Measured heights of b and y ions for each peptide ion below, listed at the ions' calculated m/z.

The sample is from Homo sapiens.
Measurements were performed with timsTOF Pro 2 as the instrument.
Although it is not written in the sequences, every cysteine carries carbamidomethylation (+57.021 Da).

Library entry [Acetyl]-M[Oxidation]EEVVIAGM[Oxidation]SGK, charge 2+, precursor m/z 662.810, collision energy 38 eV
291.166 / 43 (y3)
319.096 / 34 (b2)
438.202 / 24 (y4)
448.138 / 38 (b3)
495.223 / 76 (y5)
547.207 / 29 (b4)
566.260 / 100 (y6)
646.275 / 25 (b5)
679.344 / 36 (y7)
759.359 / 4 (b6)
778.413 / 47 (y8)
877.481 / 32 (y9)
1006.524 / 55 (y10)
1135.566 / 8 (y11)

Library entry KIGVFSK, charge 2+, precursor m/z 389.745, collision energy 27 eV
234.145 / 42 (y2)
381.213 / 61 (y3)
398.276 / 14 (b4)
480.282 / 26 (y4)
537.303 / 100 (y5)
545.345 / 22 (b5)
632.377 / 28 (b6)
650.387 / 68 (y6)

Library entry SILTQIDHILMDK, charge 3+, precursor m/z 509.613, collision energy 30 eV
393.180 / 76 (y3)
492.763 / 75 (y8²⁺)
506.264 / 67 (y4)
607.316 / 52 (y10²⁺)
619.348 / 89 (y5)
663.858 / 72 (y11²⁺)
756.407 / 58 (y6)
871.434 / 62 (y7)
984.518 / 100 (y8)
1112.577 / 46 (y9)

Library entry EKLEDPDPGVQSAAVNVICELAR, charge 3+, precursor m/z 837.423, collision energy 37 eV
572.811 / 10 (y10²⁺)
648.309 / 75 (b12²⁺)
648.313 / 78 (y5)
683.828 / 99 (b13²⁺)
719.346 / 95 (b14²⁺)
761.397 / 78 (y6)
765.409 / 100 (y14²⁺)
768.881 / 51 (b15²⁺)
860.466 / 61 (y7)
875.436 / 77 (b17²⁺)
899.959 / 10 (y17²⁺)
974.509 / 75 (y8)
981.452 / 71 (b9)
1073.577 / 72 (y9)
1076.515 / 39 (b20²⁺)
1080.521 / 62 (b10)
1127.063 / 60 (y21²⁺)
1144.614 / 11 (y10)
1295.611 / 10 (b12)
1430.742 / 25 (y13)

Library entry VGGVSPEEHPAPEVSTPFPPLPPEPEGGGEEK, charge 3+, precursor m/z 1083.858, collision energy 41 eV
716.851 / 68 (y14²⁺)
736.854 / 100 (b15²⁺)
755.357 / 100 (b8)
787.378 / 88 (b16²⁺)
802.358 / 73 (y8)
838.912 / 78 (y16²⁺)
909.439 / 88 (b18²⁺)
1063.034 / 76 (b21²⁺)
1111.560 / 57 (b22²⁺)
1125.506 / 16 (y11)
1224.608 / 51 (b24²⁺)
1432.695 / 55 (y14)
1575.749 / 52 (y31²⁺)